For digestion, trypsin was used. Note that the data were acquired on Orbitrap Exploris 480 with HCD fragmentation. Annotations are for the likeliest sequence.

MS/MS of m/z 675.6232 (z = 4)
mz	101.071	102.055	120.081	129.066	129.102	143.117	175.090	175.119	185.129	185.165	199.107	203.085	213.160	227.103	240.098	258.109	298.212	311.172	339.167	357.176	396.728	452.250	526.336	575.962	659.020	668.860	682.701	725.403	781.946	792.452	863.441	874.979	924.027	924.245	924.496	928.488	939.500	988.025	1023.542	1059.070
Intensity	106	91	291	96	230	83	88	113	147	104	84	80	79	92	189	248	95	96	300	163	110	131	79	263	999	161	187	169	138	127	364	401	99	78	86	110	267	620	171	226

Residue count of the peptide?
25 residues in total.

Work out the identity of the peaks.
ion	m/z
Q immonium	101.071
a1	102.055
F immonium	120.081
y1	175.119
int. LA	185.129
int. VL-CO	185.165
int. PE-CO	199.107
int. VL	213.160
int. PE	227.103
b2-H2O	240.098
b2	258.109
int. LLA	298.212
b3-H2O	339.167
b3	357.176
y7++	396.728
b4-H2O	452.250
y18+++	659.020
y12++	668.860
y19+++	682.701
y13++	725.403
y14++	781.946
y7	792.452
y16++	874.979
y17++	939.500
y18++	988.025
y19++	1023.542
y20++	1059.070

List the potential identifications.
EQVLLAAPEGELLAVMKDGTVGFRR
Chance of being right: 99%

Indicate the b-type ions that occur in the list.
b2 and b3.

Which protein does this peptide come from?
Beta-hexosaminidase Amuc_2136 (Amuc_2136, B2UPR7), residues 641 to 665.

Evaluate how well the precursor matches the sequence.
Expected m/z 675.6192; deviation +5.9 ppm.

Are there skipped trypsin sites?
2 (after K17 and R24).